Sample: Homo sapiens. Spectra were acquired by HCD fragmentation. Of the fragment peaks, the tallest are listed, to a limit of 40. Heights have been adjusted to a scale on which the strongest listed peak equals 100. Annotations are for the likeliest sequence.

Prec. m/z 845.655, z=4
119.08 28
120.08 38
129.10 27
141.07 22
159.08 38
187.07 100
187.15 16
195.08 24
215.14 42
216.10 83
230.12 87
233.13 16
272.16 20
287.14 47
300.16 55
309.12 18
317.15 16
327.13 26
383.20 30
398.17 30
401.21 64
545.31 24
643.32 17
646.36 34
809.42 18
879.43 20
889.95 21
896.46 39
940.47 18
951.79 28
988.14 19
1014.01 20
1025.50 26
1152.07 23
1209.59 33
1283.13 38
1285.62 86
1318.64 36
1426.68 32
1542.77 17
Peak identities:
545.31	y5
646.36	y6
809.42	y7
896.46	y8
1025.50	y9
1285.62	y11
643.32	y11(2+)
1542.77	y13
889.95	y15(2+)
940.47	y16(2+)
1014.01	y17(2+)
1152.07	y19(2+)
1209.59	y20(2+)
1283.13	y21(2+)
1318.64	y22(2+)
879.43	y22(3+)
187.07	b2
300.16	b3
401.21	b4
129.10	y1-H2O
383.20	b4-H2O
159.08	a2
272.16	a3
187.15	int. IT-CO
215.14	int. IT
216.10	int. QS
230.12	int. TQ
287.14	int. SQA
317.15	int. TQS
120.08	F immonium
Match: GEITQSQAFDFEFTHVEKPYESYTGQNVK [very high, 99%]
PTMs: none
Monoisotopic mass: 3378.5681 Da
Bonds covered: 17 of 28
From protein: Vacuolar protein sorting-associated protein 26B (VPS26B, Q4G0F5)
Observed mass: 3378.591 Da